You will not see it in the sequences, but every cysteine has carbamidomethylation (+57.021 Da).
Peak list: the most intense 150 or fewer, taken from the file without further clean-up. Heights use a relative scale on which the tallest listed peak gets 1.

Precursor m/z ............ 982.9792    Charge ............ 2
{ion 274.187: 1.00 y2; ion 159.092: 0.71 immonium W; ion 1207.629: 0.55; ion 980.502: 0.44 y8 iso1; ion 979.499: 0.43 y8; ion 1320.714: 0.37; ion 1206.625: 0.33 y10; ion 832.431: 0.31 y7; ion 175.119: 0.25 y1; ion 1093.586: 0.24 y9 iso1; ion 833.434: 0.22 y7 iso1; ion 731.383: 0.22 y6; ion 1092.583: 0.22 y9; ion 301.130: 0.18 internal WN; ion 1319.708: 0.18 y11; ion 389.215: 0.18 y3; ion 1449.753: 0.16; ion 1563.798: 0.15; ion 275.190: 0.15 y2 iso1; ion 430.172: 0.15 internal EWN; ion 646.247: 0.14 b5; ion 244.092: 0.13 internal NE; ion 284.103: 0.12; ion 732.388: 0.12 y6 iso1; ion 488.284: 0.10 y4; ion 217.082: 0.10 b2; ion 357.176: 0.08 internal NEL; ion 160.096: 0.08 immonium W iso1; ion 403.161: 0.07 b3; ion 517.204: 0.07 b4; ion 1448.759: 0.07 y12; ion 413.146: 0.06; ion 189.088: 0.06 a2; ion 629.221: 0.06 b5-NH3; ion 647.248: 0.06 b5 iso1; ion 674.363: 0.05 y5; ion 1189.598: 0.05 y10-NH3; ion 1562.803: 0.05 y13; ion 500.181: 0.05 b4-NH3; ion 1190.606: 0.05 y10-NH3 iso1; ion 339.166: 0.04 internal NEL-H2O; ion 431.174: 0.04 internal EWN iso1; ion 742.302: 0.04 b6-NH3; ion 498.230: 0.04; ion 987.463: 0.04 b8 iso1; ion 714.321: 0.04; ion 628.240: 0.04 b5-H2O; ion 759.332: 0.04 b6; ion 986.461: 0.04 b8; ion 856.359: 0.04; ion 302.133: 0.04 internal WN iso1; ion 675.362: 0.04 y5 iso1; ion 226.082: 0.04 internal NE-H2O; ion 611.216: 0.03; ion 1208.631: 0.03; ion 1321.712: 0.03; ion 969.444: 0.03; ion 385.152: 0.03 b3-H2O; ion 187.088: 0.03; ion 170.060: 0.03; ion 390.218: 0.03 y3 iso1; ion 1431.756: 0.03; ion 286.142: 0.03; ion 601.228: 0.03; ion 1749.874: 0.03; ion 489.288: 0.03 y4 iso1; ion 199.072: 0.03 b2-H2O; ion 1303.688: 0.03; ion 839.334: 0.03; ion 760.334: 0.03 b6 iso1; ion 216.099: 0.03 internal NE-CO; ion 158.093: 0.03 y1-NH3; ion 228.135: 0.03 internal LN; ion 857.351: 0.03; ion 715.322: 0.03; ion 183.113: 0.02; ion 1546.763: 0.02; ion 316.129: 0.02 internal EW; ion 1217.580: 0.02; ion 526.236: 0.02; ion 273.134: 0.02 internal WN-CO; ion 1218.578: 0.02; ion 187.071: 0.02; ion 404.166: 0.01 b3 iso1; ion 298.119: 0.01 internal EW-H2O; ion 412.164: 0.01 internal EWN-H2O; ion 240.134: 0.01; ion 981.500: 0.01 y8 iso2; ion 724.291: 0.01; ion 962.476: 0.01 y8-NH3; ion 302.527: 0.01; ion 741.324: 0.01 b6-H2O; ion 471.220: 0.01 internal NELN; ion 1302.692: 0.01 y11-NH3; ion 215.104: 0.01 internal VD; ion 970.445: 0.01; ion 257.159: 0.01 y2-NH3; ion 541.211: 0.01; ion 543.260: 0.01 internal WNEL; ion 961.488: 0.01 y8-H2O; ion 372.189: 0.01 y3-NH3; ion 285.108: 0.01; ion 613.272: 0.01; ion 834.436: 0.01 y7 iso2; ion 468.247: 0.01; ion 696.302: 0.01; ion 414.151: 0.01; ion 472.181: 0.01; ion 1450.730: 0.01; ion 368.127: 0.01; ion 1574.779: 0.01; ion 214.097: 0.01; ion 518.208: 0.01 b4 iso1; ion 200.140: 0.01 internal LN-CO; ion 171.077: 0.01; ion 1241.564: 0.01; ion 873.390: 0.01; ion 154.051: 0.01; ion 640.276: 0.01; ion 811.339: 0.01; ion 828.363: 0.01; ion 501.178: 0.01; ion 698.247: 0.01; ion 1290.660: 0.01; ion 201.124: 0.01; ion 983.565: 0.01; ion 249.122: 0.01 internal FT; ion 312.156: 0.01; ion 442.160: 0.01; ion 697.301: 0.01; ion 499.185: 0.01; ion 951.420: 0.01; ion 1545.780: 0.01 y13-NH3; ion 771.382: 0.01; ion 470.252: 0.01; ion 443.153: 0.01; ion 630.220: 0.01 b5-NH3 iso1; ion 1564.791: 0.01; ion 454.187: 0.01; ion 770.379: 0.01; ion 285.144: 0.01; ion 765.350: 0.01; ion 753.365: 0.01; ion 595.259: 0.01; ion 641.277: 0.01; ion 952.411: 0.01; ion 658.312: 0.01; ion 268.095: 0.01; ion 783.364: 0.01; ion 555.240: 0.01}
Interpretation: SEWNELNLFTGWVDVR (confidence 0.99)
PTMs: none
Molecular formula: C90H129N23O27
Monoisotopic mass: 1963.9428 Da
Error: +0.5 ppm
Explained intensity: 74%
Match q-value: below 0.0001
Neutral mass: 1963.944 Da
Order taken from the database: S1-E2

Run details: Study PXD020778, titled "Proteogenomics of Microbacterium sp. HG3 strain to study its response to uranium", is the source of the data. The analysed material came from Microbacterium sp. The sample: strain: HG3. The protease used was trypsin. Data acquired on Q Exactive HF.